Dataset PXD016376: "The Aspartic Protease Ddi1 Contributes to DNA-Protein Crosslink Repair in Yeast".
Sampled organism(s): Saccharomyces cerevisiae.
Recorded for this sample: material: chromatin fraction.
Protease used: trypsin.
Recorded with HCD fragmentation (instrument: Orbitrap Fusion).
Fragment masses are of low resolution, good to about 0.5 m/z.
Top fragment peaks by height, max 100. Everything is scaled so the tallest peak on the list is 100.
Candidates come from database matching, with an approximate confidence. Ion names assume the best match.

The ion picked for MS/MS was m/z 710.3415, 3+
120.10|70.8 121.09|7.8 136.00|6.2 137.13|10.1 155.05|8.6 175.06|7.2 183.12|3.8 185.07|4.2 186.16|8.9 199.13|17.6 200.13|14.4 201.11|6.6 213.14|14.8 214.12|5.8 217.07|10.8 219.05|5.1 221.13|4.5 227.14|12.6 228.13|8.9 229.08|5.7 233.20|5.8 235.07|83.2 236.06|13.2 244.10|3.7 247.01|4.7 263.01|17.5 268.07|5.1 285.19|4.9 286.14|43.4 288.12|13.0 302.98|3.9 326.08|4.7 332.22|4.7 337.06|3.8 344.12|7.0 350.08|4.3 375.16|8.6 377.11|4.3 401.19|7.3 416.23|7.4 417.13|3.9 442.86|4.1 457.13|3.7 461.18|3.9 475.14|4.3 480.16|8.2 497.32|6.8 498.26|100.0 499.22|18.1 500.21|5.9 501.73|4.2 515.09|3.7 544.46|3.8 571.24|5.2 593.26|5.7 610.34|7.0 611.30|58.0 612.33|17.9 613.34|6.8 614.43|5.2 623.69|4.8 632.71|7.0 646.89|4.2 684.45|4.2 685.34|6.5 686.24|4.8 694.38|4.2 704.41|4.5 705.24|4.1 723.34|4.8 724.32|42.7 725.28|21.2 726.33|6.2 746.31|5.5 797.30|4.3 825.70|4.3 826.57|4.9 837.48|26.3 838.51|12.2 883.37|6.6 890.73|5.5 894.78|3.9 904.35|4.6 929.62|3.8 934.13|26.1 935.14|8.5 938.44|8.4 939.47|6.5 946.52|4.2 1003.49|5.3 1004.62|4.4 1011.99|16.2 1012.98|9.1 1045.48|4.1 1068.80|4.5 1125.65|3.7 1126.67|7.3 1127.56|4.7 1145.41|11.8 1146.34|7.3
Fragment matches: y(1) +K(+8.01) 155.05, y(2) +M 286.14, y(3) +D 401.19, y(4) +P 498.26, y(5) +L 611.30, y(6) +I 724.32, y(7) +L 837.48, y(16)++ 934.13, b(2) +DF 263.01, b(3) +S 350.08, b(10) 1145.41, y(1)-H2O 137.13, y(4)-H2O 480.16, y(5)-H2O 593.26, b(4)-H2O 461.18, a(2) 235.07, imm. F 120.10, y(4) isotope 499.22, y(5) isotope 612.33, y(6) isotope 725.28, y(7) isotope 838.51, b(10) isotope 1146.34
Sequence: DFSEENK(+8.01)DDGFLILPDMK(+8.01) (high)
Mods: a heavy SILAC label on K7 and a heavy SILAC label on K18 | Monoisotopic mass: 2128.0005 Da | Mass error: +1.0 ppm | Matched intensity: 55% | Bonds covered: 10 of 17 | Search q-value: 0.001 | Organism: Saccharomyces cerevisiae | Observed mass: 2128.003 Da | Residues whose order the peaks leave open: D1-F2, E4-G10